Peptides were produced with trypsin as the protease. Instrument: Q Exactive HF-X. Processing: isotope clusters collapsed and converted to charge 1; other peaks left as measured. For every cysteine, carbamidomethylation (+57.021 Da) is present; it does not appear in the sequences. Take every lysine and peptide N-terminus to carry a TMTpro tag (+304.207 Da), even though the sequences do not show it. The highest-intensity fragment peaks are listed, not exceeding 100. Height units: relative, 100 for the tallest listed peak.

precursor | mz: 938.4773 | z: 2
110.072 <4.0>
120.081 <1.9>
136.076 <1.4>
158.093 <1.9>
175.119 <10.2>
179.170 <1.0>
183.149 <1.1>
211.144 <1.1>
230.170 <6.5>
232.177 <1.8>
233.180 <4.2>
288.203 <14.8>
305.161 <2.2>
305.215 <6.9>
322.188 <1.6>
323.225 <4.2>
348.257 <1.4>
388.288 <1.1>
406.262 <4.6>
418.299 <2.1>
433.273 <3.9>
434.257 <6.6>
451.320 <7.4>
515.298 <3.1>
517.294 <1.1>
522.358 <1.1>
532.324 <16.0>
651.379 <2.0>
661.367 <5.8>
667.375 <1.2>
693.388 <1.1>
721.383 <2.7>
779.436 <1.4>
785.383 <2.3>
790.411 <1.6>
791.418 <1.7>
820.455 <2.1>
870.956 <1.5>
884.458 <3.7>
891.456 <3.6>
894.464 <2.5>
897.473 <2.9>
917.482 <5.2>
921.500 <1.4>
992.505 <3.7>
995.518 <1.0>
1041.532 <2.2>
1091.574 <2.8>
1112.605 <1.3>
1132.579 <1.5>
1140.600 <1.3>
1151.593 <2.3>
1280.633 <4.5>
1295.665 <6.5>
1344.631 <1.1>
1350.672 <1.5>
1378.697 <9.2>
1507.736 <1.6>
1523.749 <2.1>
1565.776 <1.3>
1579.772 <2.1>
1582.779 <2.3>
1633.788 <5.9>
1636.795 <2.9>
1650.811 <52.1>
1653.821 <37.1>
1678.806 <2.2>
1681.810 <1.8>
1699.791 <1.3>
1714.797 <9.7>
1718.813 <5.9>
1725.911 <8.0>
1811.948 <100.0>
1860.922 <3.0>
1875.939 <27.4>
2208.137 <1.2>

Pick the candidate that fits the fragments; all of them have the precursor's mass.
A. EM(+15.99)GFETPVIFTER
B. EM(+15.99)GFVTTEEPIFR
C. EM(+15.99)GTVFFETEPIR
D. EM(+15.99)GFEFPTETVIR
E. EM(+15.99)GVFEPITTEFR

Answer: B

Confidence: confident, 99%
Fragment ions: prec (1875.939) | y4 (532.324) | y1 (175.119) | y12-CH4SO (1378.697) | cleaved tag (305.215) | b1 (434.257) | y11 (1295.665) | y5 (661.367) | a1 (406.262) | b9-CH4SO (1280.633) | b5 (884.458) | y8 (992.505) | y7 (891.456) | y4-NH3 (515.298) | y9 (1091.574) | b4-CH4SO (721.383) | b4 (785.383) | b8-CH4SO (1151.593) | y2-NH3 (305.161) | b5-CH4SO (820.455) | imm. F (120.081) | y1-NH3 (158.093) | y6 (790.411) | y2 (322.188) | b6-CH4SO (921.500) | b9 (1344.631) | b2-CH4SO (517.294)